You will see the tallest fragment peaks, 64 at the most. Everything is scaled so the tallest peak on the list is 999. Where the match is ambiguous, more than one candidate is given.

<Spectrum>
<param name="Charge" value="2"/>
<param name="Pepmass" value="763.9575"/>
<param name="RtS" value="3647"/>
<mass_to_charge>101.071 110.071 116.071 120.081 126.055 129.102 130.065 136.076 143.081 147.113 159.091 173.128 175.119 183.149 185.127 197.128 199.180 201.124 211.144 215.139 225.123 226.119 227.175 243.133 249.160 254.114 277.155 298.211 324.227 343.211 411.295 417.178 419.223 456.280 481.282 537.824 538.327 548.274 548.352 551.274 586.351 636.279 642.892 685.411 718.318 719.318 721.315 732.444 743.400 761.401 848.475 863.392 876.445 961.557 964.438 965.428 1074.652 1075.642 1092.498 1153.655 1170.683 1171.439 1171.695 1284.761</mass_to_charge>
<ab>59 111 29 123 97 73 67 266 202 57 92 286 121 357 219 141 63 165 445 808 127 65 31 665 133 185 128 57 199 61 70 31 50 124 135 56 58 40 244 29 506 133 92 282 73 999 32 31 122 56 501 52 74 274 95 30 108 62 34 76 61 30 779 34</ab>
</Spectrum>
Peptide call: ELLPLIYHHLLR(+10.01)
Confidence: high
Close rivals: none found
Modified residues: a heavy SILAC label on R12
Molecular formula: C67[13C]6H117N15[15N]4O16
Theoretical neutral mass: 1525.9008 Da
Precursor error: -0.3 ppm
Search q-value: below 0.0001
Protein: Treacle protein (TCOF1, Q13428)
Protein positions: 9-20
Species: Homo sapiens
Observed mass: 1525.900 Da
Order not fixed by the main ion series: E1-L2
Annotation:
* 185.127 = y1
* 298.211 = y2
* 411.295 = y3
* 548.352 = y4
* 685.411 = y5
* 848.475 = y6
* 961.557 = y7
* 481.282 = y7^2+
* 537.824 = y8^2+
* 1171.695 = y9
* 586.351 = y9^2+
* 642.892 = y10^2+
* 243.133 = b2
* 225.123 = b2-18
* 215.139 = a2
* 183.149 = LP-28 internal
* 199.180 = LL-28 internal
* 211.144 = LP internal
* 227.175 = LL internal
* 249.160 = IY-28 internal
* 277.155 = IY internal
* 324.227 = LLP internal
* 551.274 = IYHH internal
* 110.071 = Imm-H
* 136.076 = Imm-Y
* 538.327 = y8^2+ iso1

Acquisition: The biological source of the sample is Homo sapiens. The study seeks nuclear proteins that bind specifically to nucleosomes carrying H2A lysine 119 monoubiquitination. Immobilised unmodified H2A or H2AK119ub1 mononucleosomes were incubated with SILAC light or heavy 293T nuclear extracts, and the pull-downs were combined and analysed in forward and label-swapped reverse experiments, each in duplicate. Sample details: strain: HEK293T; material: nuclear extract pull-down; extract: mononucleosome pull-down, in-gel digest; bait: H2AK119ub1 mononucleosome and unmodified H2A mononucleosome mixed. The digesting enzyme was trypsin. Mass spectrometer Q Exactive, fragmentation HCD.